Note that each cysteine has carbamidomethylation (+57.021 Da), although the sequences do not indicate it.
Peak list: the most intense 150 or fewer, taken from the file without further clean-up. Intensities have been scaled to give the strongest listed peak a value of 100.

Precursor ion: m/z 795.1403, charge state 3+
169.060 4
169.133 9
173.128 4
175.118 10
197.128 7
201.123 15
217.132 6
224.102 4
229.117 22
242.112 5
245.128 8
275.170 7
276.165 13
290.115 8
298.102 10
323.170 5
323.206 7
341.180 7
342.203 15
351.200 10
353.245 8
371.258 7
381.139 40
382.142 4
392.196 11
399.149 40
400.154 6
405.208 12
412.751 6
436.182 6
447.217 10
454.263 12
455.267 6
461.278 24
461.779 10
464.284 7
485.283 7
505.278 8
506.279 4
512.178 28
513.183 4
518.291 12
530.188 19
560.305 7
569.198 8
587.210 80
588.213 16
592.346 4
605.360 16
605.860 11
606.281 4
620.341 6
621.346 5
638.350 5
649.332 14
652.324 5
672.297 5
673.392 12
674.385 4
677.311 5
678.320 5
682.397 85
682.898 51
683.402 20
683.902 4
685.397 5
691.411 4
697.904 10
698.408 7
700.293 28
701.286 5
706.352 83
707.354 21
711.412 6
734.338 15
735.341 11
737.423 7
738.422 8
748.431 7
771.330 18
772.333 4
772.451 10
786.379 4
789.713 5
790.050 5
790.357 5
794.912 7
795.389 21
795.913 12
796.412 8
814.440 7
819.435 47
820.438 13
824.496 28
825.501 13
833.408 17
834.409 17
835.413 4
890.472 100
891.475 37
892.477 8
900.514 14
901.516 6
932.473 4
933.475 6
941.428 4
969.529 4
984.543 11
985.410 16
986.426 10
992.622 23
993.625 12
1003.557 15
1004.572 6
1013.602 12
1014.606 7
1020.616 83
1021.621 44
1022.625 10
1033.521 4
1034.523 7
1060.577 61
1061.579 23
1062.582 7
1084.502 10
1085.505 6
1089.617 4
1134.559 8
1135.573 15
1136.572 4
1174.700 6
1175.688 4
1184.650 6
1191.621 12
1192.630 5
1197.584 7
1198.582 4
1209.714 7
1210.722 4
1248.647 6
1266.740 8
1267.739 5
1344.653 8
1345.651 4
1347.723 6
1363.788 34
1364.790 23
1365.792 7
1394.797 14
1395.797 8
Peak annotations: 682.397 = y14 2+, 1020.616 = b10, 682.898 = y14 2+ 13C, 1021.621 = b10 13C, 1363.788 = y14, 824.496 = b8, 461.278 = b9 2+, 1364.790 = y14 13C, 992.622 = a10, 683.402 = y14 2+ 13C2, 605.360 = y12 2+, 201.123 = b2, 900.514 = y9, 825.501 = b8 13C, 993.625 = a10 13C, 673.392 = y7, 1013.602 = y10, 605.860 = y12 2+ 13C, 351.200 = PVPG internal, 772.451 = y8, 461.779 = b9 2+ 13C, 1022.625 = b10 13C2, 447.217 = y5, 1266.740 = y13, 1365.792 = y14 13C2, 464.284 = PGPVL internal, 560.305 = y6, 1209.714 = y12, 1014.606 = y10 13C, 275.170 = y3, 1174.700 = b12, 711.412 = b7, 901.516 = y9 13C, 412.751 = b8 2+, 1267.739 = y13 13C, 592.346 = PGPVLQ internal, 1210.722 = y12 13C, 173.128 = a2, 683.902 = y14 2+ 13C3
Call: SLGRPSLLPVPGPVLQVLLGDGAK - 99%
Mods: none
Chemical formula: C109H187N29O30
Precursor error: -0.3 ppm
Bonds covered: 14 of 23
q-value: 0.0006
Stretches of unproven order: S1-L2, G3-L7, P13-V14, G20-D21, G22-K24

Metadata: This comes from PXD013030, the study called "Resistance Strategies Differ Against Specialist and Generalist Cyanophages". The digestion used trypsin. The fragmentation method was HCD, and the measurements were made on Q Exactive.